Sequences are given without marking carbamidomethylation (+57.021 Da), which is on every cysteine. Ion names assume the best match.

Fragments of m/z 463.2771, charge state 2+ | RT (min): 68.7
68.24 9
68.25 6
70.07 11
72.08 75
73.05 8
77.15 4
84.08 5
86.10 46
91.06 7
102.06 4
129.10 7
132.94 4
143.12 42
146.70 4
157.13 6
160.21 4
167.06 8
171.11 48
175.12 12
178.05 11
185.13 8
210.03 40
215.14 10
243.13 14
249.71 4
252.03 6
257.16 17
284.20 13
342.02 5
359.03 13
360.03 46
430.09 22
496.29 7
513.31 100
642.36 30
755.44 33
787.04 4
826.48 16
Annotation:
175.12  y1 +R
513.31  y4 +PQL
257.16  y4++
642.36  y5 +E
755.44  y6 +L
826.48  y7 +A
171.11  b2 +VA
284.20  b3 +L
496.29  y4-NH3
143.12  a2
157.13  internal AL-CO
185.13  internal AL
215.14  internal LE-CO
243.13  internal LE
70.07  Imm-P
72.08  Imm-V
86.10  Imm-L/I
102.06  Imm-E
Peptide call: VALEPQLR
Certainty: 99%
PTMs: none; Chemical formula: C41H72N12O12; Theoretical neutral mass: 924.5393 Da; Intensity explained: 69%; Cleavages seen: 5 of 7; Residues whose order the peaks leave open: P5-L7

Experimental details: Organisms in this study: Leishmania tarentolae and Trypanosoma cruzi cruzi. Enzymatic digestion was performed using trypsin. Instrument | Q Exactive.